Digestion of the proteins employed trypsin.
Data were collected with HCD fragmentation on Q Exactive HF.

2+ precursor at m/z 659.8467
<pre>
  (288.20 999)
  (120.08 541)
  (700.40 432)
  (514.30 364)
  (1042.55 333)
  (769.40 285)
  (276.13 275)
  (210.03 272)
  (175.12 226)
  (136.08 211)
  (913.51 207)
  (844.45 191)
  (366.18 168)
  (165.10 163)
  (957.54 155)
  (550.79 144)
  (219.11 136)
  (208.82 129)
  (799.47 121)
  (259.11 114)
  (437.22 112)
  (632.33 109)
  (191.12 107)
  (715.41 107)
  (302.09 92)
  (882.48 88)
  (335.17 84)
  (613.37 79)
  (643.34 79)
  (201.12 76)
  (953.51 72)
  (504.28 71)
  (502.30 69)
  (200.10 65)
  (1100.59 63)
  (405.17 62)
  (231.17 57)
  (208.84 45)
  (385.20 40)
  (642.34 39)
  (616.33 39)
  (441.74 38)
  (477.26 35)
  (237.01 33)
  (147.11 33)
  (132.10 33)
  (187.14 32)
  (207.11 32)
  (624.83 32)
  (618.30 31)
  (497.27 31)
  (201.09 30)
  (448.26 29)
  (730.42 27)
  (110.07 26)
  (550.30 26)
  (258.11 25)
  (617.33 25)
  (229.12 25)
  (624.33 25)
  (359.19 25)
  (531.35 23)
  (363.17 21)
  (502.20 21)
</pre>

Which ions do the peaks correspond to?
110.07,H immonium
120.08,F immonium
175.12,y1
191.12,a2
219.11,b2
366.18,b3
385.20,y6 2+
437.22,b4
441.74,y7 2+
477.26,y8 2+
504.28,y4
550.30,b5
550.79,y9 2+
624.33,y10 2+
624.83,y10 2+ M+1
632.33,y5
769.40,y6
882.48,y7
953.51,y8
1100.59,y9

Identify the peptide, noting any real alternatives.
AFFALHQSLER
Confidence in the match: 99%